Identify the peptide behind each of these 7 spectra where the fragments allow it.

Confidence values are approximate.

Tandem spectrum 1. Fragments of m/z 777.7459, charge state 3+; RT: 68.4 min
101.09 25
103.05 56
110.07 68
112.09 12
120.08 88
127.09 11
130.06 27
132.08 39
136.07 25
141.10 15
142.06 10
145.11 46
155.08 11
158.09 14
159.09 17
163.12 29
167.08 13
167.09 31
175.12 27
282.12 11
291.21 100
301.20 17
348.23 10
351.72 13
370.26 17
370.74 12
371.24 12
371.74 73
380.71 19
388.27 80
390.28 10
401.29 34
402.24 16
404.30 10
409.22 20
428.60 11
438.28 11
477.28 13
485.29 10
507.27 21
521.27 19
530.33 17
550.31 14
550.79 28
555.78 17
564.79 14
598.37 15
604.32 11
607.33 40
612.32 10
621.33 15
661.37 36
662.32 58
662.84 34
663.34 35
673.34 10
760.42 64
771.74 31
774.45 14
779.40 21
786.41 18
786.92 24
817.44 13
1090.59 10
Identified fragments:
ion	m/z
y1 +R	175.12
y3 +IL	401.29
y4 +E	530.33
y5 +M	661.37
y6 +I	774.45
y9 +TTN	1090.59
y13^2+	786.41
b4	760.42
b4^2+	380.71
b6^2+ +SH(cam)	521.27
b7^2+ +S	564.79
b8^2+ +L	621.33
b11^2+ +TTN	779.40
y1-17	158.09
b7-18^2+	555.78
b8-18^2+	612.32
b9-18^2+	662.84
b9-17^2+	663.34
precursor-18^3+	771.74
immonium H	110.07
immonium R-17	112.09
whole tag	145.11
y13^2+ iso1	786.92
Best match: (itraq4)-NNK(itraq4)DSH(cam)SLTTNIMEILR (70%) or other (30%)

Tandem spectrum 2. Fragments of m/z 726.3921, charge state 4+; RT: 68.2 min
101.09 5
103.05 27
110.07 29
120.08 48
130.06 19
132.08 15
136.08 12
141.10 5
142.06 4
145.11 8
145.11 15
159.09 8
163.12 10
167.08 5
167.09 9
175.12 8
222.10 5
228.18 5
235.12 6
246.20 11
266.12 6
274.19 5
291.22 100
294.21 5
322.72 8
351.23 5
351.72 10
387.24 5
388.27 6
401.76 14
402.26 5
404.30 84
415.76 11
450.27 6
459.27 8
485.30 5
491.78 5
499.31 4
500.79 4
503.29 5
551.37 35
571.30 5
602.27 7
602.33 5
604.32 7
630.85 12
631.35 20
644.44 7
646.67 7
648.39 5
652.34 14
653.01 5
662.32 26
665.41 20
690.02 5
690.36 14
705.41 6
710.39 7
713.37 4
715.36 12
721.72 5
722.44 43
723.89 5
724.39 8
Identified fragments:
ion	m/z
y1 +K(itraq4)	291.22
y2 +I	404.30
y3 +F	551.37
y4 +N	665.41
y5 +G	722.44
b3 +(itraq4)-K(itraq4)IN	644.44
b3^2+	322.72
b4^2+ +E(cam)	415.76
b5^2+ +S	459.27
b8^2+ +TQN	630.85
b9^2+ +W	723.89
b11^3+ +HQ	571.30
b14^3+ +LEN	690.02
y1-17	274.19
y4-17	648.39
y5-17	705.41
b5-18^2+	450.27
b6-18^2+	500.79
internal HQ	266.12
immonium H	110.07
immonium F	120.08
immonium W	159.09
b9^2+ iso1	724.39
Best match: (itraq4)-K(itraq4)INE(cam)STQNWHQLENIGNFIK(itraq4) (70%) or other (30%)

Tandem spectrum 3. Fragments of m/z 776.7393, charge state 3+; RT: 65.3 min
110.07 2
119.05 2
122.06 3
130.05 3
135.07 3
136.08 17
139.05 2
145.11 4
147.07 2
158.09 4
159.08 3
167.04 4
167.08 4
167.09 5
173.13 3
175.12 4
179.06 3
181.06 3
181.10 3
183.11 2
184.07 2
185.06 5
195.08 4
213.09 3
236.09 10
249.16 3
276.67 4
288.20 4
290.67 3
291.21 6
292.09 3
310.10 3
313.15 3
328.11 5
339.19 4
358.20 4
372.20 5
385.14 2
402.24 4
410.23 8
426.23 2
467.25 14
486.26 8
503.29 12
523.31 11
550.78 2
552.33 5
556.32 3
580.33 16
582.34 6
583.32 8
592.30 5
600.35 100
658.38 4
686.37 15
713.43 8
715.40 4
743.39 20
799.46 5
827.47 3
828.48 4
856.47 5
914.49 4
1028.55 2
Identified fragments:
ion	m/z
y1 +R	175.12
y2 +L	288.20
y3 +N	402.24
y4 +T	503.29
y5 +P	600.35
y6 +I	713.43
y7 +N	827.47
y8 +S	914.49
y9 +N	1028.55
b1 +(itraq4)-H(cam)	339.19
b2 +Q	467.25
b3 +L	580.33
b3^2+	290.67
b4 +Y	743.39
b4^2+	372.20
b5 +I	856.47
b6^2+ +D	486.26
b7^2+ +E	550.78
y1-17	158.09
y5-18	582.34
y5-17	583.32
b8-18^2+	592.30
a3	552.33
a4	715.40
a5	828.48
internal PTN	313.15
internal NIPT	426.23
immonium H	110.07
immonium Y	136.08
whole tag	145.11
Best match: (itraq4)-H(cam)QLYIDETVNSNIPTNLR (90%)

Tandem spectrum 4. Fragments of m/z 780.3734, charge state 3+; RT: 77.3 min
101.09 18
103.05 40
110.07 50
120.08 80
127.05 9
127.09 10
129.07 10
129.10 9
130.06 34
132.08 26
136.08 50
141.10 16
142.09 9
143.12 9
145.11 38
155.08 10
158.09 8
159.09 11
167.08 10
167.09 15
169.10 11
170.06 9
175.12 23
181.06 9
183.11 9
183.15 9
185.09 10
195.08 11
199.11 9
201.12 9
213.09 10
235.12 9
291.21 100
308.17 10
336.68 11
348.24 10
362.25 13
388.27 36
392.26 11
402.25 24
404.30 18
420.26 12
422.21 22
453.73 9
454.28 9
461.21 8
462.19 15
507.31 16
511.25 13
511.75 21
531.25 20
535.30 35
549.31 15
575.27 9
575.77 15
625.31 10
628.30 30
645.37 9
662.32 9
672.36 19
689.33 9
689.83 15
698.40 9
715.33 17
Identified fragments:
ion	m/z
y1 +R	175.12
y5	531.25
y6 +P	628.30
y7 +S	715.33
b1 +(itraq4)-Y	308.17
b3 +GG	422.21
b4 +L	535.30
b5 +H	672.36
b5^2+	336.68
b7^2+ +FS	453.73
b8^2+ +D	511.25
b9^2+ +Q(deam)	575.77
b10^2+ +V	625.31
b11^2+ +E	689.83
y1-17	158.09
a4	507.31
immonium H	110.07
immonium F	120.08
immonium Y	136.08
whole tag	145.11
Best match: (itraq4)-YGGLHFSDQ(deam)VEVFSPPGSDR (55%) or (itraq4)-YGGLHFSDQVEVFSPPGSDR at M+1 (40%)
Either deamidation, or the instrument picked a heavier isotope.

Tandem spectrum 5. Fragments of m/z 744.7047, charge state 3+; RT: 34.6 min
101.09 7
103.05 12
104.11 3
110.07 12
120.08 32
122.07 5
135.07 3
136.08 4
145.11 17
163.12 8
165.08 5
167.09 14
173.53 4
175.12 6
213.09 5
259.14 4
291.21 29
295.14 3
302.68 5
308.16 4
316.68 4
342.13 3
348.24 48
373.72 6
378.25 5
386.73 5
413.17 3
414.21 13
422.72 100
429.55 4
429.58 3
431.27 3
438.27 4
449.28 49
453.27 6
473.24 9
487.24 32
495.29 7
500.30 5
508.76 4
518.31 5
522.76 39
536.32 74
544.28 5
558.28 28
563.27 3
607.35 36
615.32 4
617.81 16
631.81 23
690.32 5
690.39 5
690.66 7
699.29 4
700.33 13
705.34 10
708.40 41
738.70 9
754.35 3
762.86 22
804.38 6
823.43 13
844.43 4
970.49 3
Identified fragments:
ion	m/z
y1 +K(itraq4)	291.21
y2 +G	348.24
y3 +T	449.28
y4 +S	536.32
y5 +A	607.35
y6 +T	708.40
y7 +D	823.43
y8 +F	970.49
b2 +(itraq4)-H(cam)R	495.29
b3^2+ +H	316.68
b5 +PD	844.43
b5^2+	422.72
b6^2+ +E	487.24
b7^2+ +A	522.76
b8^2+ +A	558.28
b9^2+ +F	631.81
b10^2+ +F	705.34
b11^2+ +D	762.86
y3-18	431.27
y4-18	518.31
y6-18	690.39
b3-17	615.32
b3-17^2+	308.16
b5-17^2+	414.21
b11-17^2+	754.35
b12-18^2+	804.38
precursor-18^3+	738.70
internal PD	213.09
internal FF	295.14
internal PDE	342.13
internal PDEA	413.17
immonium H	110.07
immonium F	120.08
whole tag	145.11
Best match: (itraq4)-H(cam)RHPDEAAFFDTASTGK(itraq4) (40%) or (itraq4)-HRH(cam)PDEAAFFDTASTGK(itraq4) (35%) or other (25%)
Same sequence; the site is what is uncertain.

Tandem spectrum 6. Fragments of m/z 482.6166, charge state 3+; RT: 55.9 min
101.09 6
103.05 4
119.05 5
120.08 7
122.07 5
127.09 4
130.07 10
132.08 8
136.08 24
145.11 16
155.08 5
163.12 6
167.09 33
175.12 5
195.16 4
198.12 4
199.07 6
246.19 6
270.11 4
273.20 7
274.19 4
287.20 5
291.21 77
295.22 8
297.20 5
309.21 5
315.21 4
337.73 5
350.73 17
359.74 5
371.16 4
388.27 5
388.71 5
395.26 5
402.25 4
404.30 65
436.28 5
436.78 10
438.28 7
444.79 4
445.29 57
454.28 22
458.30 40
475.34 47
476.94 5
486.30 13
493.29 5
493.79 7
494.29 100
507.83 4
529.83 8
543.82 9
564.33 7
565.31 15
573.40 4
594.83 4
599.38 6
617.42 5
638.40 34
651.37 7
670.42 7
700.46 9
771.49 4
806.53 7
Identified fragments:
ion	m/z
y1 +K(itraq4)	291.21
y2 +Y	454.28
y4^2+ +H(cam)Q	388.71
y8^2+	594.83
b3 +(itraq4)-LVE	486.30
b4 +L	599.38
b5 +A	670.42
y1-18	273.20
y1-17	274.19
y3-18	564.33
y3-17	565.31
precursor-17^3+	476.94
immonium Y	136.08
whole tag	145.11
Best match: (itraq4)-LVELAH(cam)QYK(itraq4) (75%) or other (25%)

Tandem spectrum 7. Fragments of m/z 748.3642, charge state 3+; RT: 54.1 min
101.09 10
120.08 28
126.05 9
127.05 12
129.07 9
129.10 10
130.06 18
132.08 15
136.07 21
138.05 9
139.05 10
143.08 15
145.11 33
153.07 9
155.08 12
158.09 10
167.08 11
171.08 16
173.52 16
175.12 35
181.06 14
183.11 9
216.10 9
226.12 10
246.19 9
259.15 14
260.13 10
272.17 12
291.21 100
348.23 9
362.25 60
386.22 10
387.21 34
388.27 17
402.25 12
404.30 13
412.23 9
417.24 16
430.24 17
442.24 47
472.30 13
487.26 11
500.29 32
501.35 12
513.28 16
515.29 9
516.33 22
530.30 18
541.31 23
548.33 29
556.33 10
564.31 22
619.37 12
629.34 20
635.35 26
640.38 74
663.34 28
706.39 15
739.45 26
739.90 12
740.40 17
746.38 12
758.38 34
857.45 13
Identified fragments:
ion	m/z
y1 +R	175.12
y3 +LE	417.24
y4 +F	564.31
y5 +A	635.35
y6 +A	706.39
b5	663.34
y1-17	158.09
b3-18	430.24
b6-18	746.38
immonium F	120.08
whole tag	145.11
Best match: (itraq4)-TTTTNTQVEGDDEAAFLER at M+1 (80%) or other (20%)

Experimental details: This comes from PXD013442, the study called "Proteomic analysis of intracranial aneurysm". The sample comes from Homo sapiens. Experimental condition: material: brain vessel tissue; groups in itraq mix: control and three intracranial aneurysm subgroups (pooled). The enzyme used for digestion was trypsin. MS2 spectra: HCD, acquired on LTQ Orbitrap.